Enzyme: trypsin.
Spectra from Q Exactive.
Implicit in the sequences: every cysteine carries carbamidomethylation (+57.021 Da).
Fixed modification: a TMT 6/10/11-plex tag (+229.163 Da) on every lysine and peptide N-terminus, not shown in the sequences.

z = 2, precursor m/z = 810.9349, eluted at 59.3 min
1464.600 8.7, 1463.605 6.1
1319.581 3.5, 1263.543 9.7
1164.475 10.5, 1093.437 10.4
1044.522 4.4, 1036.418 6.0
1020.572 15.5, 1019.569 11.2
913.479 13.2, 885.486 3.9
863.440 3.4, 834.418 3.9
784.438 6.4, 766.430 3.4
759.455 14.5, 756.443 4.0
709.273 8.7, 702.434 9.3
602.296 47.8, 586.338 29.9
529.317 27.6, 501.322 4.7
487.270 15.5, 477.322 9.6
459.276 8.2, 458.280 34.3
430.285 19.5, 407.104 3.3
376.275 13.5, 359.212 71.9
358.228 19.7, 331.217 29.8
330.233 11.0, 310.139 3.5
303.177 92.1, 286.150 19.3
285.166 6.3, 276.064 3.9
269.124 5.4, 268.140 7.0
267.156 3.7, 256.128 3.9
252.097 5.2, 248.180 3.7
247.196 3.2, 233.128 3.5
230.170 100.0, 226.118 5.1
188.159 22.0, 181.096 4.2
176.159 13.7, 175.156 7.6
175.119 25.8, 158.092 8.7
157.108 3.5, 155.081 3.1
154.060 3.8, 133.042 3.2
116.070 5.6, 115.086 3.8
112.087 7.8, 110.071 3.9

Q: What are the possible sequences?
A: QEDPYGPQTK
Probability: 0.99

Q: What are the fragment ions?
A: 376.275 is y(1); 477.322 is y(2); 702.434 is y(4); 759.455 is y(5); 1019.569 is y(7); 358.228 is b(1); 487.270 is b(2); 602.296 is b(3); 330.233 is a(1); 459.276 is a(2); 230.170 is cleaved tag
Likely also present: EVAGPTEMCDQR [z=2] - 175.119 is y(1); 303.177 is y(2); 458.280 is b(2); 529.317 is b(3); 586.338 is b(4); 709.273 is y(5); 784.438 is b(6); 913.479 is b(7); 1036.418 is y(8); 1044.522 is b(8); 1093.437 is y(9); 1164.475 is y(10); 1263.543 is y(11); 1319.581 is b(10)